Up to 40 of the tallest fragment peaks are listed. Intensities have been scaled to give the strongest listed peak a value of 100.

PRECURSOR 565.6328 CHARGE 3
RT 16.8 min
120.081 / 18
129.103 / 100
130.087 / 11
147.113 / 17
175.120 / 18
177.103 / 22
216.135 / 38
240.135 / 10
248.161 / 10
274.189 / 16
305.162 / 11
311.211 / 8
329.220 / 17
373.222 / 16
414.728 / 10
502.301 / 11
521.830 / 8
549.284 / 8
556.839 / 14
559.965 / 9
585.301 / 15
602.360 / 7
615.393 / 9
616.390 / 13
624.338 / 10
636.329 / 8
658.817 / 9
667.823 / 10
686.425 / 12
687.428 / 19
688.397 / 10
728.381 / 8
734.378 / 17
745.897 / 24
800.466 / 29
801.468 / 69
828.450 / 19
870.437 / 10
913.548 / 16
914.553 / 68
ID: GFDKSRQDLDATLTK, 0.90
PTMs: none
Formula: C72H119N21O26
Calculated monoisotopic mass: 1693.8635 Da
Matched intensity: 31%
Bonds covered: 5 of 14
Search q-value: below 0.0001
Protein match: Methyl-accepting chemotaxis protein (DVU_0591, Q72EI7)
Protein's organism: Nitratidesulfovibrio vulgaris
What each peak is: y1 (147.113), y2 (248.161), y11²⁺ (624.338), y13²⁺ (745.897), b12²⁺ (667.823), y1-H2O (129.103), y1-NH3 (130.087), b12-H2O²⁺ (658.817), a2 (177.103), immonium F (120.081)
Further peaks fit a co-eluting peptide: SKINAIVEVR/2 at m/z 564.84, with y1 (175.120), b2 (216.135), y2 (274.189), b3 (329.220), y4 (502.301), y6 (686.425), y7 (800.466), y8 (913.548)

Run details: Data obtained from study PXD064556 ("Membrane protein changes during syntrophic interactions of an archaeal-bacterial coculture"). Species listed for the study: Nitratidesulfovibrio vulgaris str. Hildenborough and Methanococcus maripaludis S2. Experimental condition: material: whole cells; medium: CCMA medium, anaerobic, 37 °C; time: stationary phase. The peptides come from proteins digested with trypsin. The fragmentation method was HCD, and the measurements were made on Orbitrap Exploris 480.